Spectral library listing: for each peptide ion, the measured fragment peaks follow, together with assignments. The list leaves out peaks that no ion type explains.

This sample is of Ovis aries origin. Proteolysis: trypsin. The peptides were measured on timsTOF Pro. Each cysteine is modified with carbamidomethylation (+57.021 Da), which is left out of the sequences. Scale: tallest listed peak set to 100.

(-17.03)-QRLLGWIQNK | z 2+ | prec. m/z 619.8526
240.1466		11 [a2]
261.1552		33 [y2]
268.1415		28 [b2]
300.1718		10 [int WI]
357.1919		10 [int LGW]
371.2030		24 [y3-H2O]
372.1889		76 [y3-NH3]
389.2176		68 [y3]
470.2744		6 [int LLGW]
477.2838		19 [b4-NH3]
494.3105		59 [b4]
546.7910		13 [b9^2]
551.3292		35 [b5]
611.3366		73 [p-NH3^2]
737.4155		100 [b6]
822.4963		17 [a7]
850.4957		100 [b7]
858.4908		10 [y7]
978.5507		40 [b8]
1064.6044		10 [a9]
1092.6033		6 [b9]
Match probability: 99%

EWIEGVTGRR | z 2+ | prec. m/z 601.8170
288.1349		18 [a2]
298.1190		9 [b2-H2O]
316.1293		17 [b2]
323.1928		37 [y6^2]
371.2155		4 [y3-NH3]
387.7134		6 [y7^2]
429.2134		6 [b3]
444.2613		28 [y8^2]
471.2759		6 [y4-H2O]
472.2661		13 [y4-NH3]
489.2952		12 [y4]
537.2973		54 [y9^2]
592.8127		83 [p-H2O^2]
593.3114		100 [p-NH3^2]
628.3521		49 [y6-NH3]
645.3780		26 [y6]
756.4036		7 [y7-H2O]
757.4016		23 [y7-NH3]
774.4210		7 [y7]
870.4837		8 [y8-NH3]
Match probability: 99%

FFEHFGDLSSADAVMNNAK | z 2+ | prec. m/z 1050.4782
429.2136		6 [y4-NH3]
533.2484		29 [a4]
560.2543		24 [y5-NH3]
561.2565		100 [b4]
577.2754		48 [y5]
676.3457		14 [y6]
680.3233		33 [a5]
703.8068		25 [b13-H2O^2]
708.3169		31 [b5]
730.3632		19 [y7-NH3]
747.3964		37 [y7]
838.8907		74 [y16^2]
862.3511		5 [b7-H2O]
880.3591		18 [b7]
884.8976		20 [b16^2]
894.8962		7 [y17-NH3^2]
903.4077		22 [y17^2]
941.8955		12 [b17^2]
1041.9674		69 [p-NH3^2]
1080.4830		12 [b9]
1107.5123		46 [y11]
1220.6167		52 [y12]
1318.5992		5 [y13-NH3]
1375.6201		6 [y14-NH3]
1392.6365		6 [y14]
1424.6195		5 [b13]
1539.7329		21 [y15]
1654.7074		30 [b15]
Match probability: 99%